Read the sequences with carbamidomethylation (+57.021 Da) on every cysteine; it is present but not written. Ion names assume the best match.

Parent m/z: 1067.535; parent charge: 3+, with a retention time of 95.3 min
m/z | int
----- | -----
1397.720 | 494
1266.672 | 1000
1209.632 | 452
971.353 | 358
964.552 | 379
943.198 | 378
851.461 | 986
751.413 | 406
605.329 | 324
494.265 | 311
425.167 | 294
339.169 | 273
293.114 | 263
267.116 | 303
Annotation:
267.116	a(2)
293.114	int YE
605.329	y(5)
851.461	y(7)
964.552	y(8)
1209.632	y(11)
1266.672	y(12)
1397.720	y(13)
Candidate sequences:
#1 MYEVTPPGVVMGLAWTAMGGSTLFVETSLR [0.60]

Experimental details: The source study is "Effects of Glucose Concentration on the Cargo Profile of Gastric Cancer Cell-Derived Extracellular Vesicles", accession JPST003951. The biological source of the sample is Mus musculus. Conditions of this sample: strain: GAN-KP gastric cancer cells; material: extracellular vesicles from conditioned medium. enzyme=trypsin. The measurements were made on Q Exactive.